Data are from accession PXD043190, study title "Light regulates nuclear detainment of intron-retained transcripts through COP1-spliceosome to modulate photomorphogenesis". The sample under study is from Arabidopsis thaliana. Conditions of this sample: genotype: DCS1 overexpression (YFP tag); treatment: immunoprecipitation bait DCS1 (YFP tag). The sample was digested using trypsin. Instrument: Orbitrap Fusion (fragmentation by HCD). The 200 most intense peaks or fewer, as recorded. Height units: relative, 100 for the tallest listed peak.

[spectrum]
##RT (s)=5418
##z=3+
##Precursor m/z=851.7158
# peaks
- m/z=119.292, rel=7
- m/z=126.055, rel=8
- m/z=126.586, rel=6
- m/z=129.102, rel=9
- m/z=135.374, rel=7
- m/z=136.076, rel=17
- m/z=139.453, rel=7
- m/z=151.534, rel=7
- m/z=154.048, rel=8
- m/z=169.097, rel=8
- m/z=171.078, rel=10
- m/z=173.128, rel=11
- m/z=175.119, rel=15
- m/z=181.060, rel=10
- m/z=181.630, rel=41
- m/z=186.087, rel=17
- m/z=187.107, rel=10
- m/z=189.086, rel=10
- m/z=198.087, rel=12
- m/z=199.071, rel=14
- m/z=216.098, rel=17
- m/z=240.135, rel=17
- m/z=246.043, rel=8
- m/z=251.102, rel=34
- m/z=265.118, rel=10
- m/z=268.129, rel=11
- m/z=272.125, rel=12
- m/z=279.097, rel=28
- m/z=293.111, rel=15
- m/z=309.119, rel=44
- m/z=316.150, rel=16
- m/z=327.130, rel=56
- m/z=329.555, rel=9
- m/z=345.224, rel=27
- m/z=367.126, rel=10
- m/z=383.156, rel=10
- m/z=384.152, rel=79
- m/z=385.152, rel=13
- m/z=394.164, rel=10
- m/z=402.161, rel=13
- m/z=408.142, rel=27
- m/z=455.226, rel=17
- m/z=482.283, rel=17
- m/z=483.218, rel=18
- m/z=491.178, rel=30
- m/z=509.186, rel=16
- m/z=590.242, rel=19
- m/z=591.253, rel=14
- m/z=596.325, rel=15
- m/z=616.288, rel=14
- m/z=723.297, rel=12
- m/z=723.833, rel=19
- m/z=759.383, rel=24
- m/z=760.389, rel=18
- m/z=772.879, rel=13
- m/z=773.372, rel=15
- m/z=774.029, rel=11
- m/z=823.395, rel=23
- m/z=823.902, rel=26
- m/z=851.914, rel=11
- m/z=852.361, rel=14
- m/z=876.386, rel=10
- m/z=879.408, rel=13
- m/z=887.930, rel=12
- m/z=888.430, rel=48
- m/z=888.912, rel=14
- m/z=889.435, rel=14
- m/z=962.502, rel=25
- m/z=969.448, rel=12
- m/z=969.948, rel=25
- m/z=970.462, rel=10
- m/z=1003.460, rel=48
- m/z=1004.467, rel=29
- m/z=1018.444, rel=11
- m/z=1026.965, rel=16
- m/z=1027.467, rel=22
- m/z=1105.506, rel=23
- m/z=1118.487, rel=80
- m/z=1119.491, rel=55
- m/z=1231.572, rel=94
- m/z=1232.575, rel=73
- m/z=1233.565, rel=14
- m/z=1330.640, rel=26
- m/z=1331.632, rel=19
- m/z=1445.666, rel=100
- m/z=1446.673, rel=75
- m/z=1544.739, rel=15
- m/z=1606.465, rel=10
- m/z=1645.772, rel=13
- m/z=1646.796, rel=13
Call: ESQGVDYETVDVLDDEYNHGLR [99%]
Mods: none
Calculated mass: 2552.1303 Da
Mass error: -1.9 ppm
Backbone bonds with an ion: 16 of 21
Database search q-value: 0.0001
Observed mass: 2552.126 Da
Specificity: one end was not made by the enzyme
Identified fragments:
- 136.076: immonium Y
- 175.119: y1
- 186.087: int. QG
- 189.086: a2
- 198.087: int. SQ-H2O
- 199.071: b2-H2O
- 216.098: int. SQ
- 251.102: int. DY-CO
- 265.118: int. YE-CO
- 272.125: int. GVD
- 279.097: int. DY
- 293.111: int. YE
- 316.150: int. TVD
- 327.130: b3-H2O
- 345.224: y3
- 384.152: b4-H2O
- 385.152: b4-H2O isotope
- 394.164: int. YET
- 402.161: b4
- 408.142: int. DYE
- 482.283: y4
- 483.218: b5-H2O
- 509.186: int. DYET
- 596.325: y5
- 616.288: y10++
- 759.383: y6
- 760.389: y6 isotope
- 772.879: y13++
- 823.395: y14++
- 823.902: y14++ isotope
- 879.408: y15-NH3++
- 888.430: y7
- 889.435: y7 isotope
- 969.448: y16++
- 969.948: y16++ isotope
- 1003.460: y8
- 1004.467: y8 isotope
- 1018.444: y17-NH3++
- 1026.965: y17++
- 1027.467: y17++ isotope
- 1118.487: y9
- 1119.491: y9 isotope
- 1231.572: y10
- 1232.575: y10 isotope
- 1330.640: y11
- 1331.632: y11 isotope
- 1445.666: y12
- 1446.673: y12 isotope
- 1544.739: y13
- 1645.772: y14